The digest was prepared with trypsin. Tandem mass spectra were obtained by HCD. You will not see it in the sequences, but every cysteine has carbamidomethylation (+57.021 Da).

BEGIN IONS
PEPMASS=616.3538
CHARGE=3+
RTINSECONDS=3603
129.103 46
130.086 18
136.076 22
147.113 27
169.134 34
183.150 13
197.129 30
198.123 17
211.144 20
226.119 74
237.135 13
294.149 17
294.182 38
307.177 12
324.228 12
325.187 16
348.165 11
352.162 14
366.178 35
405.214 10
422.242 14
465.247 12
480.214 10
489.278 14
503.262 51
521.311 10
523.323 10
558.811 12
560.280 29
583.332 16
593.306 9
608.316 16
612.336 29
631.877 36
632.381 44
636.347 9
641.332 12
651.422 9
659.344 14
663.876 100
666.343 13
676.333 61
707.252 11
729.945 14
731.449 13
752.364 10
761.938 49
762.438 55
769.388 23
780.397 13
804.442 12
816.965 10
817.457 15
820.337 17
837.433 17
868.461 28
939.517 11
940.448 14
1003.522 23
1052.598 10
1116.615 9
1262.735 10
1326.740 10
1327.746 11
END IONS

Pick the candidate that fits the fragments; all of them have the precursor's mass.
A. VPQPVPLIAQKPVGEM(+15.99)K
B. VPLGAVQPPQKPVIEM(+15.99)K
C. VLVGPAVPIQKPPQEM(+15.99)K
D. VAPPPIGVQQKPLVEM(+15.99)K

Candidate A: VPQPVPLIAQKPVGEM(+15.99)K.

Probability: 99%
Peak assignments: 663.876 -> y12(2+), 676.333 -> y6, 762.438 -> y14(2+)+i, 761.938 -> y14(2+), 129.103 -> y1-H2O, 632.381 -> PQPVPL internal, 294.182 -> PVP internal, 631.877 -> y12-CH4SO(2+), 169.134 -> a2, 197.129 -> b2, 612.336 -> y6-CH4SO, 147.113 -> y1, 1003.522 -> y9, 130.086 -> y1-NH3, 294.149 -> y2, 583.332 -> y16(3+), 325.187 -> b3, 817.457 -> y15-NH3(2+), 422.242 -> b4, 731.449 -> b7, 324.228 -> PLI internal, 558.811 -> y10(2+), 804.442 -> y7, 307.177 -> b3-H2O, 1327.746 -> y12+i, 1326.740 -> y12, 523.323 -> PLIAQ internal, 405.214 -> b4-NH3, 480.214 -> y4, 816.965 -> y15-H2O(2+), 521.311 -> b5, 651.422 -> PLIAQK internal, 1116.615 -> y10